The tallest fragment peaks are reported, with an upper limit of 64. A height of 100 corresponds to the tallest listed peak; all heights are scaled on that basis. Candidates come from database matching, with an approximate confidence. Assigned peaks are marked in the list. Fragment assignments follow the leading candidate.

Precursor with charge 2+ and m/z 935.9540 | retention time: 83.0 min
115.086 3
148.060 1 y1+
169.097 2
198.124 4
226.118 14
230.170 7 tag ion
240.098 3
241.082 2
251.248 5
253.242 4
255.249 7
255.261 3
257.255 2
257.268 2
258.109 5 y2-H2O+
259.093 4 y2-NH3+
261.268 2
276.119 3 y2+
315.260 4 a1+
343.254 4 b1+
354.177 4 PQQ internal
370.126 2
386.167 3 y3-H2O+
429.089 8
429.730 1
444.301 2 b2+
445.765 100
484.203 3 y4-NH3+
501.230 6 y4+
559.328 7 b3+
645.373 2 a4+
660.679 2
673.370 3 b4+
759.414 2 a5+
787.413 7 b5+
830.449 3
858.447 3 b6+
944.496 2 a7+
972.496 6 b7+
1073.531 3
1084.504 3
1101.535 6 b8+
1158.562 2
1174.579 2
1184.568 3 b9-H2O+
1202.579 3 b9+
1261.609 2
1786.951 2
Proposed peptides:
1. [TMT6plex]-ITDNNANETPAPQQE, probability 0.99
Mods: a TMT 6/10/11-plex tag on the N-terminus
Molecular formula: C74[13C]4H124N21[15N]O31
Theoretical neutral mass: 1869.8907 Da
Precursor mass error: +1.4 ppm
Explained intensity: 34%
Bond coverage: 12 of 14
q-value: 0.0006
Protein match: Myosin heavy chain 10 (A0A3Q2E8X8)
Organism: Cyprinodon variegatus
Stretches of unproven order: P10-A11, P12-Q13

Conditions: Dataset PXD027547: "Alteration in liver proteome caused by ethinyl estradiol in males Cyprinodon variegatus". The sample comes from Cyprinodon variegatus. Conditions of this sample: run type: fraction series; material: liver; sex: male; TMT mix: 5 ethinyl estradiol 100 ng/L pools and 5 solvent control (DMSO) pools; time: 7 days exposure. Digestion: trypsin. Spectra from LTQ Orbitrap Elite.